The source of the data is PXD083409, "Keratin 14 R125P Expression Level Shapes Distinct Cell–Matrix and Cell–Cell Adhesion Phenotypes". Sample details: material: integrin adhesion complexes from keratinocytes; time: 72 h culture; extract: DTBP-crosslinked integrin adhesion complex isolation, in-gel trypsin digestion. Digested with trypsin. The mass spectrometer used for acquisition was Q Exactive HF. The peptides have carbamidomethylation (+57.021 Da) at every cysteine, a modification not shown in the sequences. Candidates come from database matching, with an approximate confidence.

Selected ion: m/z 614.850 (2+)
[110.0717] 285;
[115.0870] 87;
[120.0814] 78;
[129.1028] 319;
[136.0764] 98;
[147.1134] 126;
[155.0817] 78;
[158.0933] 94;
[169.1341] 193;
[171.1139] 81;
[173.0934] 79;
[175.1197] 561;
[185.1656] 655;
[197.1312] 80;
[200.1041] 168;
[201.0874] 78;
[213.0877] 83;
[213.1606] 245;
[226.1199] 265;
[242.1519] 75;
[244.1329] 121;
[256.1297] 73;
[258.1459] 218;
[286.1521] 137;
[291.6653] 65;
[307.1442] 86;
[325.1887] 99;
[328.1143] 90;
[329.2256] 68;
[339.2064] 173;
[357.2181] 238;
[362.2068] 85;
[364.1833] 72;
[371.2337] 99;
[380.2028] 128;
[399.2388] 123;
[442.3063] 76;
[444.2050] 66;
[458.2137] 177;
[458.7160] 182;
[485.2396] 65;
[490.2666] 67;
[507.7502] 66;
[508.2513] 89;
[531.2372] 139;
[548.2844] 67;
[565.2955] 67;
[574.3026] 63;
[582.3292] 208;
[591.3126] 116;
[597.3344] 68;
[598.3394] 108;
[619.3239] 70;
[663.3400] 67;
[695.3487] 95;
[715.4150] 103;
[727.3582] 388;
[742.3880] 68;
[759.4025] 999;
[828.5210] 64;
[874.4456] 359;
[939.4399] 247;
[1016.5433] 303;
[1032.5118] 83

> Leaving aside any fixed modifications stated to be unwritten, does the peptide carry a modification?
No, there is none to report.

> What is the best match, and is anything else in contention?
LVSGIPATQSQK
Reliability: 99%

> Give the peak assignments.
129.1028 [y1-H2O]; 147.1134 [y1]; 185.1656 [a2]; 213.1606 [b2]; 258.1459 [y2-NH3]; 339.2064 [b4-H2O]; 357.2181 [b4]; 362.2068 [y3]; 380.2028 [y7++]; 485.2396 [int(PATQS)]; 490.2666 [y4]; 591.3126 [y5]; 759.4025 [y7]; 1016.5433 [y10]

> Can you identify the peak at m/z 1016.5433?
The ion y10 accounts for m/z 1016.5433: the last 10 residues (SGIPATQSQK), charge 1+.

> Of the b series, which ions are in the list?
b2 and b4.

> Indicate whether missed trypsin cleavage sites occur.
There are none.

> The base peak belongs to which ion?
m/z 759.4025 is identified as y7, representing the last 7 residues (PATQSQK), charge 1+.